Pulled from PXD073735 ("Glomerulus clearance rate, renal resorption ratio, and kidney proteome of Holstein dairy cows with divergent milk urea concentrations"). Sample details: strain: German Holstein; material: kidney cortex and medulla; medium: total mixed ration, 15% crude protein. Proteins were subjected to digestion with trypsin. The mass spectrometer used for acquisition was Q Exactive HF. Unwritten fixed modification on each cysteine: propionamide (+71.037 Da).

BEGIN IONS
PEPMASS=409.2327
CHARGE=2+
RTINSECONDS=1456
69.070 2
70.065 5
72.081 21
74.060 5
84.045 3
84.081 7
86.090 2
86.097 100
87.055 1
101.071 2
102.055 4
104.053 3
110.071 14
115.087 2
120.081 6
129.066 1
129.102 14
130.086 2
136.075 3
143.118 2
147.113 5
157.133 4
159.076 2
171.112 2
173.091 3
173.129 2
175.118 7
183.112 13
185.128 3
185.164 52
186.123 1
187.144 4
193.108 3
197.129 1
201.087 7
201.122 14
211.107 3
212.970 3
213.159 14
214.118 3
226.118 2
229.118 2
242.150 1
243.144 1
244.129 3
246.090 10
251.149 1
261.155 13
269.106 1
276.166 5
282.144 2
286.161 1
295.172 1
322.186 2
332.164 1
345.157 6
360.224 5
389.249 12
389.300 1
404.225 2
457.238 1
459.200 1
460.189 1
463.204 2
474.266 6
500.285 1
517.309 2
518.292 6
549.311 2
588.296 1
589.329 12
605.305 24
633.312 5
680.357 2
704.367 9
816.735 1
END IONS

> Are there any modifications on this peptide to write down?
Modifications to report: none.

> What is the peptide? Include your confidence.
IVMNVNK
Confidence in the match: very high

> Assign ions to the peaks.
147.113 → y1
261.155 → y2
360.224 → y3
474.266 → y4
605.305 → y5
704.367 → y6
213.159 → b2
129.102 → y1-H2O
130.086 → y1-NH3
243.144 → y2-H2O
244.129 → y2-NH3
457.238 → y4-NH3
185.164 → a2
186.123 → internal NV-CO
214.118 → internal NV
246.090 → internal MN
345.157 → internal VMN
459.200 → internal MNVN
72.081 → V immonium
84.081 → K-NH3 immonium
86.097 → L/I immonium
87.055 → N immonium
104.053 → M immonium

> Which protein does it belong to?
Very-long-chain 3-oxoacyl-CoA reductase (HSD17B12, F6RBM0), residues 351 to 357.